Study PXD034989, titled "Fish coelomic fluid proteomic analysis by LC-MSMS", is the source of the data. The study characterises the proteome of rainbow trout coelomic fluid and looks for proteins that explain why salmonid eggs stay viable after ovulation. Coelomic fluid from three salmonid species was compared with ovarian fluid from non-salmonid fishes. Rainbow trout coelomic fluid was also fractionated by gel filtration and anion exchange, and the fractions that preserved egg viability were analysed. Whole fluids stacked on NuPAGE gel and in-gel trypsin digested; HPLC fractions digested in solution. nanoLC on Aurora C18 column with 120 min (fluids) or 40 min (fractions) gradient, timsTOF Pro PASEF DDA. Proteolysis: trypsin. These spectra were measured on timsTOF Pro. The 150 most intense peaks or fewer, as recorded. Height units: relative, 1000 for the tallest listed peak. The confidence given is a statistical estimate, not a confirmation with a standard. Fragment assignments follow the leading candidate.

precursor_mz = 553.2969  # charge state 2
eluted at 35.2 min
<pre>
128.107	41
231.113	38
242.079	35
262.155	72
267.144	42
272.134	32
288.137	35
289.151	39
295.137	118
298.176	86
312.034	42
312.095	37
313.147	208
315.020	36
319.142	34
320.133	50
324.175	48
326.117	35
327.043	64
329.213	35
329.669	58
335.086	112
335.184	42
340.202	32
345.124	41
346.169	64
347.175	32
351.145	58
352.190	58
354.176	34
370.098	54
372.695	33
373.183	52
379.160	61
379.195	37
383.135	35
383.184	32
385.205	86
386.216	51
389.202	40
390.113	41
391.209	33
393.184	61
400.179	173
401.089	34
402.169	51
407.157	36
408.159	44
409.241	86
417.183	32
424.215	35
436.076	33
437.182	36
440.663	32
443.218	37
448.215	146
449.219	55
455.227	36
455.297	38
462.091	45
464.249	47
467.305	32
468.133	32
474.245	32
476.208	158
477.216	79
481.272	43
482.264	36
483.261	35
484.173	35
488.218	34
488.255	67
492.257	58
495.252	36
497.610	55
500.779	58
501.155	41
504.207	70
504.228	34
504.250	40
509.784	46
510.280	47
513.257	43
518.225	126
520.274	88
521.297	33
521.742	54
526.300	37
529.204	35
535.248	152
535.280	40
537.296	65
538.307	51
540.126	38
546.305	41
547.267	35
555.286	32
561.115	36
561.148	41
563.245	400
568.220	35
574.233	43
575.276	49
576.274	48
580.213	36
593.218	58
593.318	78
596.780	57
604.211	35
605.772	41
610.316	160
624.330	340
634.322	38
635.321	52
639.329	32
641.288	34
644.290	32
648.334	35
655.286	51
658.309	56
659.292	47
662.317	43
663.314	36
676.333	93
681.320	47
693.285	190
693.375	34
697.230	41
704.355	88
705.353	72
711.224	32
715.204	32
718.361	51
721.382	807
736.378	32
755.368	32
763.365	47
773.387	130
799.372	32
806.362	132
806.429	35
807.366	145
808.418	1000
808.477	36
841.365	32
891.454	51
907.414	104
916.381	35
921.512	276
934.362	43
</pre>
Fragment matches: y3 +YVK (409.241); y4 +Q (537.296); y5 +S (624.330); y6 +P (721.382); y7 +S (808.418); y8 +L (921.512); y9++ +P (509.784); b3 +SPL (298.176); b4 +S (385.205); b5 +P (482.264); y4-NH3 (520.274); y6-NH3 (704.355); y6-H2O++ (352.190); y9-H2O++ (500.779); b5-H2O (464.249); int. PSQ-H2O (295.137); int. PSQ (313.147); int. SQY (379.160); int. SPSQ (400.179); int. PSQYV (575.276); int. PLSPSQ (610.316); y6-NH3 iso1 (705.353)
Peptide call: SPLSPSQYVK
How sure: 0.99
Could also be: n/a
Mods: none; Molecular formula: C50H80N12O16; Theoretical neutral mass: 1104.5815 Da; Precursor error: -2.1 ppm; Explained intensity: 37%; Precursor neutral mass: 1104.579 Da; Order taken from the database: Y8-K10